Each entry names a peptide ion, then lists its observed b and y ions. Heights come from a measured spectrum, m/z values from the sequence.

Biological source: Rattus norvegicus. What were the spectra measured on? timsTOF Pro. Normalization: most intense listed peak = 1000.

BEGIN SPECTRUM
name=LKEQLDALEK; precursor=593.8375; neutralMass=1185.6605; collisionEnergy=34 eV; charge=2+
Peak	Product m/z	relative abundance	label
1	276.155	121	y2
2	371.229	466	b3
3	460.277	286	y4
4	575.304	267	y5
5	688.388	311	y6
6	727.398	117	b6
7	798.436	301	b7
8	816.446	320	y7
9	911.520	238	b8
10	945.489	1000	y8
11	1073.584	277	y9
END SPECTRUM

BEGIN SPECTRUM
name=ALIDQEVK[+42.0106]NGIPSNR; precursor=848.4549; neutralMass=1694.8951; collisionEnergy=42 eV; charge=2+
Peak	Product m/z	relative abundance	label
1	413.239	329	b4
2	473.247	1000	y4
3	541.298	316	b5
4	586.331	201	y5
5	643.352	444	y6
6	670.341	457	b6
7	757.395	94	y7
8	769.409	209	b7
9	927.501	239	y8
10	939.515	235	b8
11	1026.569	278	y9
12	1053.557	248	b9
13	1110.579	286	b10
14	1155.612	282	y10
15	1223.663	342	b11
16	1283.670	273	y11
17	1398.697	325	y12
END SPECTRUM

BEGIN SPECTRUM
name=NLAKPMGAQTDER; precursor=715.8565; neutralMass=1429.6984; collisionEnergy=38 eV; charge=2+
Peak	Product m/z	relative abundance	label
1	299.171	580	b3
2	304.162	1000	y2
3	419.188	690	y3
4	648.295	480	y5
5	655.360	980	b6
6	719.332	620	y6
7	776.353	710	y7
8	783.418	420	b8
9	907.394	450	y8
10	1004.447	640	y9
11	1127.551	260	b11
12	1132.542	440	y10
13	1203.579	390	y11
END SPECTRUM

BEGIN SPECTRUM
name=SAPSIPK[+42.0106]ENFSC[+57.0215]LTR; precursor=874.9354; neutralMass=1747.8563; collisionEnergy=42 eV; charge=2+
Peak	Product m/z	relative abundance	label
1	256.129	200	b3
2	276.167	379	y2
3	343.161	311	b4
4	389.251	238	y3
5	456.245	613	b5
6	553.298	255	b6
7	636.313	268	y5
8	723.404	204	b7
9	783.382	106	y6
10	852.446	47	b8
11	897.425	1000	y7
12	966.489	255	b9
13	1026.467	255	y8
14	1196.573	119	y9
15	1293.626	281	y10
16	1406.710	47	y11
17	1473.704	166	b13
18	1493.742	217	y12
END SPECTRUM

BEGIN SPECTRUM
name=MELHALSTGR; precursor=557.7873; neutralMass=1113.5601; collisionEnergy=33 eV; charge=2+
Peak	Product m/z	relative abundance	label
1	261.090	174	b2
2	333.188	193	y3
3	374.174	208	b3
4	420.220	370	y4
5	511.233	829	b4
6	533.304	550	y5
7	582.270	233	b5
8	604.341	1000	y6
9	695.354	118	b6
10	741.400	751	y7
11	854.484	428	y8
12	983.527	155	y9
END SPECTRUM